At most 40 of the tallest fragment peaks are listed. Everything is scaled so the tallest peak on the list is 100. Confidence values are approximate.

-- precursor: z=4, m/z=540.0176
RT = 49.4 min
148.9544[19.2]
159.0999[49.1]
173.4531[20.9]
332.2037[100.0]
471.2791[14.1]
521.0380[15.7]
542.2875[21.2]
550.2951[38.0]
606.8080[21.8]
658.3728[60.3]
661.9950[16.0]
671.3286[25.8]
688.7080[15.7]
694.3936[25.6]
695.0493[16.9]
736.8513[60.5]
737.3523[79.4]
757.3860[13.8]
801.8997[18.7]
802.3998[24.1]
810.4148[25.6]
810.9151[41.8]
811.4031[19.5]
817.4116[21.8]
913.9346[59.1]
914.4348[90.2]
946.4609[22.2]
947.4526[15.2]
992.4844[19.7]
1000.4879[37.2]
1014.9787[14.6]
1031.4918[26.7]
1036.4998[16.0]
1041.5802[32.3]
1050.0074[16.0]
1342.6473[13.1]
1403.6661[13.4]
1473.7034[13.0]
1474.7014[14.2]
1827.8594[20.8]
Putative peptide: ASRVPSSDEEVVEEPQSRR
Probability: 90%
Elemental formula: C87H145N29O35
Error: -2.1 ppm
Share of listed intensity explained: 39%
Bonds covered: 5 of 18
From protein: 182 kDa tankyrase-1-binding protein (Tnks1bp1, P58871)
Protein positions: 1606-1624
Assigned peaks: [(159.0999, "z1+"), (542.2875, "z9++"), (606.8080, "z10++"), (671.3286, "z11++"), (913.9346, "z16++"), (332.2037, "c3+"), (817.4116, "c8+"), (946.4609, "c9+"), (1000.4879, "c18++"), (1827.8594, "z16+H+"), (914.4348, "z16++ isotope")]

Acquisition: Sample from Mus musculus. Sample conditions: run type: fraction series; strain: C57BL/6; material: hippocampus; extract: synaptosome fraction; treatment: DSSO cross-linking; fraction: SCX fraction 17. Cleaved with trypsin. Instrument: LTQ Orbitrap Elite; fragmentation: ETD.